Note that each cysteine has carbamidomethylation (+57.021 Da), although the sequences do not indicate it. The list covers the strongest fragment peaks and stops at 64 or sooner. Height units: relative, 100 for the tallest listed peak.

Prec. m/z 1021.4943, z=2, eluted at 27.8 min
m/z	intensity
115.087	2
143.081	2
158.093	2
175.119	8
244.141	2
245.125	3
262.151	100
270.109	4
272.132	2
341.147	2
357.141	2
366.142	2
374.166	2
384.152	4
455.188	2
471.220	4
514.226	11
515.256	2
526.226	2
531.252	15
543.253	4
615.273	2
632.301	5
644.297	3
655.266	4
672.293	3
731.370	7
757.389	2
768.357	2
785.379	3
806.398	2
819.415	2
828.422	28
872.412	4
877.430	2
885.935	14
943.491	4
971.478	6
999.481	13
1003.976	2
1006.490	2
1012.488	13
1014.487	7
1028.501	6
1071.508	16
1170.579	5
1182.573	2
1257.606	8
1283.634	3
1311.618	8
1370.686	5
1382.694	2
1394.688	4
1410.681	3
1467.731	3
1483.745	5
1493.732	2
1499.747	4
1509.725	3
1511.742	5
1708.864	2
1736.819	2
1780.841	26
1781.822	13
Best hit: AAEDRELSVGPGEVTPGDSR
Match probability: 99%
Calculated monoisotopic mass: 2040.9712 Da
Cleavages seen: 15 of 19
Order not fixed by the main ion series: P11-G12, P16-D18
Peak identities: a_2 115.087, b_2 143.081, y_1-NH3 158.093, y_1 175.119, y_2-H2O 244.141, y_2-NH3 245.125, y_2 262.151, internal-PGD 270.109, internal-GPGE 341.147, internal-PGDS 357.141, y_5-NH3 514.226, a_5 515.256, b_5-NH3 526.226, y_5 531.252, b_5 543.253, y_6-NH3 615.273, y_6 632.301, a_6 644.297, b_6-NH3 655.266, b_6 672.293, y_7 731.370, a_7 757.389, b_7-NH3 768.357, b_7 785.379, y_16-H2O++ 819.415, y_16++ 828.422, b_8 872.412, y_17-NH3++ 877.430, y_17++ 885.935, a_9 943.491, b_9 971.478, precursor-H2O++ 1012.488, y_10 1014.487, b_10 1028.501, y_11 1071.508, y_12 1170.579, b_12 1182.573, y_13 1257.606, b_13 1311.618, y_14 1370.686, a_14 1382.694, b_14 1410.681, a_15 1483.745, b_15-H2O 1493.732, y_15 1499.747, b_15 1511.742, b_18 1780.841

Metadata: Conditions of this sample: run type: standard. Fragmentation by HCD. Sample: chemically synthesised peptides.